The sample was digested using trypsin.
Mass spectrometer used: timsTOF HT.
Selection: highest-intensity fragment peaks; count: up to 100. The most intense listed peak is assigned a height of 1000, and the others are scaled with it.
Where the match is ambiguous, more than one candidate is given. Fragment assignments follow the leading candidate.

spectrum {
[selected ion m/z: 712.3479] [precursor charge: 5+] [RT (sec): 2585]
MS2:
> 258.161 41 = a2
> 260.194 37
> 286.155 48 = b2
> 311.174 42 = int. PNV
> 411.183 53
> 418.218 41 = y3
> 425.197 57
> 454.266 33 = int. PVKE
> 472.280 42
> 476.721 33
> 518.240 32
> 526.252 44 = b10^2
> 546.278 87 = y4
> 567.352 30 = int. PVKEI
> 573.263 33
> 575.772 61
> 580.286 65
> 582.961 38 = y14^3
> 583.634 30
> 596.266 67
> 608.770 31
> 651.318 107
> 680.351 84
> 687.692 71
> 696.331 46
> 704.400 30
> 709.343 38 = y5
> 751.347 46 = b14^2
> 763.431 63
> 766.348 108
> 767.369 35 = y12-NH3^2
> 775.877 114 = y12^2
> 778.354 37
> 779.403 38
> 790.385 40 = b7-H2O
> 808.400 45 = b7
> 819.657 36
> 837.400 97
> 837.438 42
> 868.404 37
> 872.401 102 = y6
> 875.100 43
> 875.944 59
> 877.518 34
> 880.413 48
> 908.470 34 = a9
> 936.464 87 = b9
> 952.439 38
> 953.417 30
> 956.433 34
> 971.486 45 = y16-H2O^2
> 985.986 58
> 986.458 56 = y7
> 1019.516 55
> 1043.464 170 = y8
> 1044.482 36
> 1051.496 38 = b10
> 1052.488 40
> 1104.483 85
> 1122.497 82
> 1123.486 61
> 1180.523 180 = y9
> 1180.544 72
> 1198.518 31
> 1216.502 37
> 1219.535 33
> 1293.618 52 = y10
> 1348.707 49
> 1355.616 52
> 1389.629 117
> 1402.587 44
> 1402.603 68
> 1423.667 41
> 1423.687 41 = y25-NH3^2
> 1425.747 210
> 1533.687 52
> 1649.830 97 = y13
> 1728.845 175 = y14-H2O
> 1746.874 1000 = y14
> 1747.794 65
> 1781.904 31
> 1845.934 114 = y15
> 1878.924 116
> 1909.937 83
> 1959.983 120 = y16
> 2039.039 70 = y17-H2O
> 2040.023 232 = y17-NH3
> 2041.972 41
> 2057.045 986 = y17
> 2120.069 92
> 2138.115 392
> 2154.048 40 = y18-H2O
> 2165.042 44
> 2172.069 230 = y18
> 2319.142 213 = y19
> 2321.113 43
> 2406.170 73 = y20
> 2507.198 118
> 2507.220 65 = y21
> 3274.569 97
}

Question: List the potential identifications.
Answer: VWASHNLGADTSFDPNVPVKEIHGNYYQWGR
Confidence in the match: 99%